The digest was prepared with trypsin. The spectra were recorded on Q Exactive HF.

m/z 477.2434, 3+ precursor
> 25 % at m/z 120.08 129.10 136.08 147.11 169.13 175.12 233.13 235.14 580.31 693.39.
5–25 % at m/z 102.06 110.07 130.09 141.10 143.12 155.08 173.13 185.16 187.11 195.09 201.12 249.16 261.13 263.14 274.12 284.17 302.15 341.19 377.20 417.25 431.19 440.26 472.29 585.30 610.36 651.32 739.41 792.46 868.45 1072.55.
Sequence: M(ox)IPGFEEGLVGHK (confident)
PTMs: oxidation on M1; Formula: C64H100N16O19S; Calculated mass: 1428.7071 Da; Share of listed intensity explained: 43%; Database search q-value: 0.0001; Measured neutral mass: 1428.708 Da
Marked peaks:
- 102.06: Imm-E
- 110.07: Imm-H
- 120.08: Imm-F
- 129.10: y1-H2O
- 130.09: y1-NH3
- 147.11: y1
- 233.13: a2
- 261.13: b2
- 284.17: y2
- 302.15: internal PGF
- 341.19: y3
- 431.19: internal PGFE
- 440.26: y4
- 585.30: y11^2
- 610.36: y6
- 739.41: y7
- 868.45: y8
- 1072.55: y10